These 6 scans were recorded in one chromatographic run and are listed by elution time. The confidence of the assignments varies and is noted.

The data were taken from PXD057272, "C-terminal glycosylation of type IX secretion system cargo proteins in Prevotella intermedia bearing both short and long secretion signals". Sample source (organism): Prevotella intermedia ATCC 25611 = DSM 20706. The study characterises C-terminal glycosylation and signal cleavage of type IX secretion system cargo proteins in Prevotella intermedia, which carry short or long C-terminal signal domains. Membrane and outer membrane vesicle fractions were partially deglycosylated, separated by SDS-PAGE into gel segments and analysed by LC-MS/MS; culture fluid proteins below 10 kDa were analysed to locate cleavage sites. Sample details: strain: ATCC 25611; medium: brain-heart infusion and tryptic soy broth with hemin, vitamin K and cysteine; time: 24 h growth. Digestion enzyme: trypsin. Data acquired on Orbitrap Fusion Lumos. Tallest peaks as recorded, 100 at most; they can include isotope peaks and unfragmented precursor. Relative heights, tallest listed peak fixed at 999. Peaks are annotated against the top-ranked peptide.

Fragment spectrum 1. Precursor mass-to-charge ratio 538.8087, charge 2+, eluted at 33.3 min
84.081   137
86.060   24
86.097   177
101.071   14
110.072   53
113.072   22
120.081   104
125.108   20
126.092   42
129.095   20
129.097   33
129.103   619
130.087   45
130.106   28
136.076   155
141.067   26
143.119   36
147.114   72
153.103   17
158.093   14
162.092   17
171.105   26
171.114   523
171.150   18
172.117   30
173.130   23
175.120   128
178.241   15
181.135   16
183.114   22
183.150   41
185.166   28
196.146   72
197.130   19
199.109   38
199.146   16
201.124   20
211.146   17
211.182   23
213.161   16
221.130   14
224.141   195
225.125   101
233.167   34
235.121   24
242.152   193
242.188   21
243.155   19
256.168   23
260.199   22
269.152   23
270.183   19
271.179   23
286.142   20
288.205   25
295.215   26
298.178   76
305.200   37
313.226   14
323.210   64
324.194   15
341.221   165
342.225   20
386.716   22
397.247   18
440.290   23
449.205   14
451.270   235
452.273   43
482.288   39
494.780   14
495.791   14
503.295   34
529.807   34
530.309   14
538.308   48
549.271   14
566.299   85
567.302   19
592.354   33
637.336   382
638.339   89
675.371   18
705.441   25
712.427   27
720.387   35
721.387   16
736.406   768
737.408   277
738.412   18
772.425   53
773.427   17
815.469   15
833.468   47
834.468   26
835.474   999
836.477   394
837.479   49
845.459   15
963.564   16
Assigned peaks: y1 = 175.120, y2 = 288.205, y3 = 451.270, y4 = 566.299, y5 = 637.336, y6 = 736.406, y7 = 835.474, y8 = 963.564, y8²⁺ = 482.288, b2 = 242.152, b3 = 341.221, b4 = 440.290, b5²⁺ = 256.168, y1-NH3 = 158.093, y2-NH3 = 271.179, y4-NH3 = 549.271, b2-H2O = 224.141, b2-NH3 = 225.125, b3-H2O = 323.210, b3-NH3 = 324.194, a1 = 86.060, a3 = 313.226, precursor-H2O²⁺ = 529.807, VA-CO internal = 143.119, VA internal = 171.114, VV-CO internal = 171.150, VV internal = 199.146, VVA internal = 270.183, VAD internal = 286.142, VADY internal = 449.205, imm. K-NH3 = 84.081, imm. L/I = 86.097, imm. Y = 136.076, VA internal isotope = 172.117, b2 isotope = 243.155, b3 isotope = 342.225, y3 isotope = 452.273, precursor-H2O²⁺ isotope = 530.309, y4 isotope = 567.302, y5 isotope = 638.339, y6 isotope = 737.408, y6 2nd isotope = 738.412, y7 isotope = 836.477, y7 2nd isotope = 837.479
Best candidate: (ac)-AKVVADYLR
Est. probability: 85%
Error: +0.2 ppm
Explained intensity: 71%

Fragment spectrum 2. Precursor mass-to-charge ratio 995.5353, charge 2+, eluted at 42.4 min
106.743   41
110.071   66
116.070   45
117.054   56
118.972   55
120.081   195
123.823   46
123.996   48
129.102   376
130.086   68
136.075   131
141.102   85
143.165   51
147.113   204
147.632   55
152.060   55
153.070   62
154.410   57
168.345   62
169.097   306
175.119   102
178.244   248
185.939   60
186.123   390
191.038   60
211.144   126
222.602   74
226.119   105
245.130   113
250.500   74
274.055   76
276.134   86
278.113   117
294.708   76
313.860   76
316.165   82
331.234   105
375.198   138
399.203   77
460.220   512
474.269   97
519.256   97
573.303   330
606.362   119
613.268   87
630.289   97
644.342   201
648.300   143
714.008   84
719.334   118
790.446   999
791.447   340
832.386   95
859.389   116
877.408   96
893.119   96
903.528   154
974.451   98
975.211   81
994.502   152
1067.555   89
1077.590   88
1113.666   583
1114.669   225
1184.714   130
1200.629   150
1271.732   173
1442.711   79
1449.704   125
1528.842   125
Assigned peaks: y1 = 147.113, y3 = 331.234, y5 = 606.362, y7 = 790.446, y8 = 903.528, y10 = 1113.666, y11 = 1184.714, y12 = 1271.732, y15 = 1528.842, b4 = 519.256, b5 = 648.300, b6 = 719.334, b8 = 877.408, b9 = 974.451, b11 = 1200.629, y1-H2O = 129.102, y1-NH3 = 130.086, b5-H2O = 630.289, b8-H2O = 859.389, AP-CO internal = 141.102, AP internal = 169.097, PI internal = 211.144, FQ internal = 276.134, PSFQ internal = 460.220, PSFQI internal = 573.303, PSFQIA internal = 644.342, imm. F = 120.081, y7 isotope = 791.447, y10 isotope = 1114.669
Best candidate: EFK(cam)GEASAPIIPSFQIAK
Est. probability: 65%
Could also be: (cam)-EFKGEASAPIIPSFQIAK, probability 5%

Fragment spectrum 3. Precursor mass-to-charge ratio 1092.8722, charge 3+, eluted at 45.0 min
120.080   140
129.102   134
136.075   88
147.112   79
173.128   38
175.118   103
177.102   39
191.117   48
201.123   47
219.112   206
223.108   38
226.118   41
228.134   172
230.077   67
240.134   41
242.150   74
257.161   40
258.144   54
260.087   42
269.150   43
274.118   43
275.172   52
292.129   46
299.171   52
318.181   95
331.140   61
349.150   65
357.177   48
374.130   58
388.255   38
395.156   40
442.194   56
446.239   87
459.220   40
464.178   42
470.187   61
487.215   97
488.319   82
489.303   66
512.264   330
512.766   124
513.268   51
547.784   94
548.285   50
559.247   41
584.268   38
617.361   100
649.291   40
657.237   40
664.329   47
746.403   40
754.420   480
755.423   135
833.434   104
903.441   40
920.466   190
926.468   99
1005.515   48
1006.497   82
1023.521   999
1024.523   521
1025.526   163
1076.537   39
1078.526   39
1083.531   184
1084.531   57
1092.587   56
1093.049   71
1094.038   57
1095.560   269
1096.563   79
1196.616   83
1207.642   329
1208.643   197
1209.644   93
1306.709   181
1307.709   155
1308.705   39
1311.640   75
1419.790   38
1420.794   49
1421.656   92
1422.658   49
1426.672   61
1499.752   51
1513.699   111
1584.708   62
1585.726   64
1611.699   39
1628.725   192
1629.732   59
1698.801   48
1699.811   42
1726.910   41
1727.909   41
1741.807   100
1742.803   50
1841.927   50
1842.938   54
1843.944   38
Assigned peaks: y1 = 175.118, y4 = 488.319, y5 = 617.361, y6 = 754.420, y8 = 926.468, y9 = 1023.521, y9²⁺ = 512.264, y10²⁺ = 547.784, y11 = 1207.642, y12 = 1306.709, y13 = 1419.790, y16 = 1726.910, b3 = 230.077, b5 = 464.178, y2-NH3 = 257.161, y9-H2O = 1005.515, y9-NH3 = 1006.497, y10-H2O = 1076.537, b6-H2O = 559.247, SI-CO internal = 173.128, SI internal = 201.123, APG internal = 226.118, NI internal = 228.134, EK-H2O internal = 240.134, EK internal = 258.144, GFS-H2O internal = 274.118, GFS internal = 292.129, NIE internal = 357.177, YIVI internal = 489.303, PGN(deam)HEL internal = 649.291, imm. F = 120.080, imm. Y = 136.075, y9²⁺ isotope = 512.766, y9²⁺ 2nd isotope = 513.268, y10²⁺ isotope = 548.285, y6 isotope = 755.423, y9 isotope = 1024.523, y9 2nd isotope = 1025.526, y11 isotope = 1208.643, y11 2nd isotope = 1209.644, y12 isotope = 1307.709, y12 2nd isotope = 1308.705, y13 isotope = 1420.794, y16 isotope = 1727.909
Best candidate: GDGFSIEGSTNIEKNGSYIVIAPGN(deam)HELTVR picked at isotope +1
Est. probability: 85%
Explained intensity: 58%

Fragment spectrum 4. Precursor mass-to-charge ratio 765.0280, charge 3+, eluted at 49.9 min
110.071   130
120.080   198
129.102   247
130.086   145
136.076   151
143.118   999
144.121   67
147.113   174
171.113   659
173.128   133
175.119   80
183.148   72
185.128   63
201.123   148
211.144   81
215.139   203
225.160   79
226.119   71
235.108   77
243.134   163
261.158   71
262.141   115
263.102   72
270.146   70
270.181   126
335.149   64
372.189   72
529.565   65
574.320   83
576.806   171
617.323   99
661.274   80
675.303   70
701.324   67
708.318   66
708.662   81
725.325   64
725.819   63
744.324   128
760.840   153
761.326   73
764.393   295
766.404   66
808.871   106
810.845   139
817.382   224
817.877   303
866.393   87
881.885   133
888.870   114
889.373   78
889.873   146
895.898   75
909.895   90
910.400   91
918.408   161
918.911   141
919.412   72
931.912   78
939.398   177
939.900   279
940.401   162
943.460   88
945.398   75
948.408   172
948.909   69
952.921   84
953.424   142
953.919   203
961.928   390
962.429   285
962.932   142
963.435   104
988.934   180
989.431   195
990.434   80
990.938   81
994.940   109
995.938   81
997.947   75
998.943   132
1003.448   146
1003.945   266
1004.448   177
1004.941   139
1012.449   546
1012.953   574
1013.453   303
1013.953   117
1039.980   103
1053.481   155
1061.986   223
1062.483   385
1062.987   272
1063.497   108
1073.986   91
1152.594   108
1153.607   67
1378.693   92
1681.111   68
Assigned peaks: y1 = 147.113, y2 = 262.141, y5 = 574.320, y12²⁺ = 725.325, y13²⁺ = 760.840, y14²⁺ = 817.382, y16²⁺ = 918.408, y17²⁺ = 961.928, y18²⁺ = 1012.449, y18³⁺ = 675.303, y19²⁺ = 1061.986, b2 = 171.113, b3 = 270.181, y1-H2O = 129.102, y1-NH3 = 130.086, y3-H2O = 372.189, y14-NH3²⁺ = 808.871, y15-NH3²⁺ = 866.393, y16-NH3²⁺ = 909.895, y17-H2O²⁺ = 952.921, y17-NH3²⁺ = 953.424, y18-H2O²⁺ = 1003.448, y18-NH3²⁺ = 1003.945, y19-NH3²⁺ = 1053.481, a2 = 143.118, VT-CO internal = 173.128, IA internal = 185.128, VT internal = 201.123, imm. F = 120.080, imm. Y = 136.076, a2 isotope = 144.121, y14²⁺ isotope = 817.877, y16-NH3²⁺ isotope = 910.400, y16²⁺ isotope = 918.911, y16²⁺ 2nd isotope = 919.412, y17-NH3²⁺ isotope = 953.919, y17²⁺ isotope = 962.429, y17²⁺ 2nd isotope = 962.932, y17²⁺ 3rd isotope = 963.435, y18-NH3²⁺ isotope = 1004.448, y18²⁺ isotope = 1012.953, y18²⁺ 2nd isotope = 1013.453, y18²⁺ 3rd isotope = 1013.953, y19²⁺ isotope = 1062.483, y19²⁺ 2nd isotope = 1062.987, y19²⁺ 3rd isotope = 1063.497
Best candidate: GIVTSSDIAGNFYNEIALQDK plus a potassium ion in place of a proton (+37.956 Da), site not determined
Est. probability: 90%

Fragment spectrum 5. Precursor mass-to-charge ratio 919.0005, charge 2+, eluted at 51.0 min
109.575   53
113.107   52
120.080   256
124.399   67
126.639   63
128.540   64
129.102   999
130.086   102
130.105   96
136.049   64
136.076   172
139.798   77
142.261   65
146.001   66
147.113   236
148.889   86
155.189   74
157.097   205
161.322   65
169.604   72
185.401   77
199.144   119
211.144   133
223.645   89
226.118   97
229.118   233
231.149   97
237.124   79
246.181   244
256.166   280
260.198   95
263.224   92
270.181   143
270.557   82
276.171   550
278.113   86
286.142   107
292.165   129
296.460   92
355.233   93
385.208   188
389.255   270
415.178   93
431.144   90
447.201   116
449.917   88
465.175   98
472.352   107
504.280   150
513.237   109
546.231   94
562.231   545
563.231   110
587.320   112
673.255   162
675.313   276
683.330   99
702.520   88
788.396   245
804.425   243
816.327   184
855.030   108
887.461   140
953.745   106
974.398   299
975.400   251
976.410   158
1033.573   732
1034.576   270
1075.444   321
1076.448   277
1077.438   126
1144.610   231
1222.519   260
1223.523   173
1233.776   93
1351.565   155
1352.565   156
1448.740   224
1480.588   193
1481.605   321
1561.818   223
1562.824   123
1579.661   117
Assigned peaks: y1 = 147.113, y2 = 246.181, y4 = 472.352, y8 = 1033.573, y12 = 1448.740, y13 = 1561.818, b2 = 276.171, b3 = 389.255, b4 = 504.280, b7 = 804.425, b11²⁺ = 683.330, y1-H2O = 129.102, y1-NH3 = 130.086, y9-NH3 = 1144.610, b5-H2O = 587.320, PFW(ox) internal = 447.201, FW(ox)D internal = 465.175, PFW(ox)D internal = 562.231, PFW(ox)DL internal = 675.313, PFW(ox)DLL internal = 788.396, imm. F = 120.080, y1-H2O isotope = 130.105, PFW(ox)D internal isotope = 563.231, y8 isotope = 1034.576, y13 isotope = 1562.824
Best candidate: FKIDTAQPFW(ox)DLLVK
Est. probability: 65%
Could also be: FKIDTAQP(ox)FWDLLVK, probability 5%

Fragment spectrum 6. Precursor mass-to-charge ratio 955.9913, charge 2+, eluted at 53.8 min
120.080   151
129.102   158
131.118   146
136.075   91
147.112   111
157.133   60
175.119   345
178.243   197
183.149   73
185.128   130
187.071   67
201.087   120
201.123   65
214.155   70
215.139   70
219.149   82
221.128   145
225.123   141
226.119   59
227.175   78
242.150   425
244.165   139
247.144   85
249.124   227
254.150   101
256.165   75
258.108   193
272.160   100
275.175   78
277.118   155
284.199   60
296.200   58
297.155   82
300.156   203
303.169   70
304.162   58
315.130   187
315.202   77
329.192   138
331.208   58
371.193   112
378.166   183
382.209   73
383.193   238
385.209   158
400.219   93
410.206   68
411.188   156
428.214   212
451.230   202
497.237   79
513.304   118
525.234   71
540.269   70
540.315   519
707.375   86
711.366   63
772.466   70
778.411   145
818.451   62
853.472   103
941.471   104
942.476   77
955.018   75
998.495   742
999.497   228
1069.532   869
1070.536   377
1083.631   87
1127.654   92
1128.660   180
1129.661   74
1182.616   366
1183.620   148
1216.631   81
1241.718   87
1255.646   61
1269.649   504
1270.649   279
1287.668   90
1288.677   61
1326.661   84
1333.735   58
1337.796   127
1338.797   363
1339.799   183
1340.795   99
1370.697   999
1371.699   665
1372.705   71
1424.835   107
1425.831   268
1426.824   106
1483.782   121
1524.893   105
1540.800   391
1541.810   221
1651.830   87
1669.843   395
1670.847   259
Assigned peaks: y1 = 175.119, y2 = 304.162, y3 = 451.230, y5 = 707.375, y6 = 778.411, y7 = 941.471, y8 = 998.495, y9 = 1069.532, y10 = 1182.616, y11 = 1269.649, y12 = 1370.697, y13 = 1483.782, y14 = 1540.800, y15 = 1669.843, b2 = 242.150, b3 = 371.193, b4 = 428.214, y15-H2O = 1651.830, b2-NH3 = 225.123, b4-H2O = 410.206, b4-NH3 = 411.188, b7-H2O = 711.366, a2 = 214.155, a4 = 400.219, LA-CO internal = 157.133, LA internal = 185.128, EG internal = 187.071, SL internal = 201.123, IT internal = 215.139, FE-CO internal = 249.124, GIT-H2O internal = 254.150, QE internal = 258.108, GIT internal = 272.160, FE internal = 277.118, EGI internal = 300.156, QEG internal = 315.130, YAE(me) internal = 378.166, imm. F = 120.080, imm. Y = 136.075, y7 isotope = 942.476, y8 isotope = 999.497, y9 isotope = 1070.536, y10 isotope = 1183.620, y11 isotope = 1270.649, y12 isotope = 1371.699, y12 2nd isotope = 1372.705, y14 isotope = 1541.810, y15 isotope = 1670.847
Best candidate: IQEGITSLAGYAE(me)IFER
Est. probability: 90%
Error: -5.5 ppm
Explained intensity: 65%